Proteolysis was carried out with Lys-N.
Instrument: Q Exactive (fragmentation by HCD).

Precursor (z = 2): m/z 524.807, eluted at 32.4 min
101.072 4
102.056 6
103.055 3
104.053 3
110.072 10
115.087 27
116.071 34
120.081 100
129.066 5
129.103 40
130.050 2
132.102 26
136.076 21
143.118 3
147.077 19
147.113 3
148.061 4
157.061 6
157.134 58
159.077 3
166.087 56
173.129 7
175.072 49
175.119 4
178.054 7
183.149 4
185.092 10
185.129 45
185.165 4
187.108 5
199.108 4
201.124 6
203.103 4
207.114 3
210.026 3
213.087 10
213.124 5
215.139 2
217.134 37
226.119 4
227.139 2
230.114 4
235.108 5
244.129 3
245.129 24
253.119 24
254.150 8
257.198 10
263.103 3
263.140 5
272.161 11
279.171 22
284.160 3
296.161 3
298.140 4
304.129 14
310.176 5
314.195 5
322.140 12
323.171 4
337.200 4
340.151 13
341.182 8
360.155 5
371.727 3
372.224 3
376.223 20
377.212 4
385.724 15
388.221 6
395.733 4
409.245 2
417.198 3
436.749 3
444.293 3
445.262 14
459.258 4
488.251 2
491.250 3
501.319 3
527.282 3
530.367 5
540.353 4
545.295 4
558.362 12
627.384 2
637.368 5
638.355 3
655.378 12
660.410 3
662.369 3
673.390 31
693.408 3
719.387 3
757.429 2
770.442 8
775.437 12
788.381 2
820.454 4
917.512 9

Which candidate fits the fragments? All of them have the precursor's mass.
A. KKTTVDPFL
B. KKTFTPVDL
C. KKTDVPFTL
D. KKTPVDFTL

KKTTVDPFL, labeled A.

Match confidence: 99%
What each peak is: imm. F at 120.081; y1 at 132.102; b2 at 257.198; y2 at 279.171; b6++ at 337.200; int. DPF at 360.155; y3 at 376.223; b7-NH3++ at 377.212; b7++ at 385.724; int. TTVD at 417.198; b8++ at 459.258; y4 at 491.250; a5 at 530.367; b5-H2O at 540.353; b5 at 558.362; b6-H2O at 655.378; b6 at 673.390; b7 at 770.442; b8 at 917.512